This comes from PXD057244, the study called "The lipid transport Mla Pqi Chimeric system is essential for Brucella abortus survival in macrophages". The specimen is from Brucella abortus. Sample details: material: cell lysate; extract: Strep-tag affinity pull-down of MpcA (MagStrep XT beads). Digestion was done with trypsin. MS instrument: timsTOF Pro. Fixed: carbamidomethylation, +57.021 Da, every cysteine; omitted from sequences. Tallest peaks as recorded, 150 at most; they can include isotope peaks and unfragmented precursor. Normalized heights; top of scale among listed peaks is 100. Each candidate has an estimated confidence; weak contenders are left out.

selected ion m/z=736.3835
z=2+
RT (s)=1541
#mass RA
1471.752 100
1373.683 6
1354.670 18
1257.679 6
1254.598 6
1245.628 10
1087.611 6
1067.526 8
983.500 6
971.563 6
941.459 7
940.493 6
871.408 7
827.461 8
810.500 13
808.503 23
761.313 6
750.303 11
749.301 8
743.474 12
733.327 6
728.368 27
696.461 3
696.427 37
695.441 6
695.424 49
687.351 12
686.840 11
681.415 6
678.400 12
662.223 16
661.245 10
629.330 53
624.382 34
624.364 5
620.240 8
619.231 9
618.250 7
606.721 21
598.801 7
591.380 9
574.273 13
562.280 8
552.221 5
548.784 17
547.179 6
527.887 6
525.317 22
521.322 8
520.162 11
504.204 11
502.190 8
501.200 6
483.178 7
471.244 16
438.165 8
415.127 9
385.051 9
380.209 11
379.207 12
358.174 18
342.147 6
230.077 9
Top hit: VDGNDYLAVHAVAK - 99%
Theoretical neutral mass: 1470.7467 Da; Error: +3.9 ppm; Bonds covered: 8 of 13; Taxon: Brucella abortus; Order taken from the database: G3-D5, H10-V12, A13-K14
Matched peaks: y5 (525.317), y6 (624.382), y7 (695.424), y8 (808.503), y9 (971.563), y12 (1257.679), y12^2 (629.330), y13^2 (686.840), b5 (501.200), b12 (1254.598), y7-17 (678.400), y13-18 (1354.670), b5-18 (483.178), precursor (1471.752), int(AVHA) (379.207), y7 isotope (696.427)